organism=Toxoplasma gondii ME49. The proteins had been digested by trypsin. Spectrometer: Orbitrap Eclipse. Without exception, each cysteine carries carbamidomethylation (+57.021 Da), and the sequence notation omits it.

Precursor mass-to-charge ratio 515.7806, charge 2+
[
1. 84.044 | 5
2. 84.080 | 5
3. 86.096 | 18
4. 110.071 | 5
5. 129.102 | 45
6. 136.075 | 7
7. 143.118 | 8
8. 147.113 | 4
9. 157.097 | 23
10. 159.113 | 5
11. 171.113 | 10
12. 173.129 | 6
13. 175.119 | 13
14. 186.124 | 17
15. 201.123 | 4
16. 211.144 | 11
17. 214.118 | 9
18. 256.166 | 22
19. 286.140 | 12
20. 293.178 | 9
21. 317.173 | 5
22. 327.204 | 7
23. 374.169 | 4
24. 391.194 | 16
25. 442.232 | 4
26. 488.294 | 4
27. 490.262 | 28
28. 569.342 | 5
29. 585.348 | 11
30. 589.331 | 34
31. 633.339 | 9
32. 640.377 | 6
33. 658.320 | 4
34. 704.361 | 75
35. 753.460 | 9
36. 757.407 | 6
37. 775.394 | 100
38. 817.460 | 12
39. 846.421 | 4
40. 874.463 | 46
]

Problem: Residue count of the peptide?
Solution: Its length is 10 residues.

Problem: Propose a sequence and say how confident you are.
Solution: GVVADVVSER
How sure: 99%

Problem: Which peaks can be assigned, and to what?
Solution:
* 175.119 = y1
* 391.194 = y3
* 490.262 = y4
* 589.331 = y5
* 704.361 = y6
* 775.394 = y7
* 874.463 = y8
* 157.097 = b2
* 256.166 = b3
* 327.204 = b4
* 442.232 = b5
* 374.169 = y3-NH3
* 129.102 = a2
* 143.118 = int. VA-CO
* 171.113 = int. VA
* 286.140 = int. VAD
* 84.044 = E-H2O immonium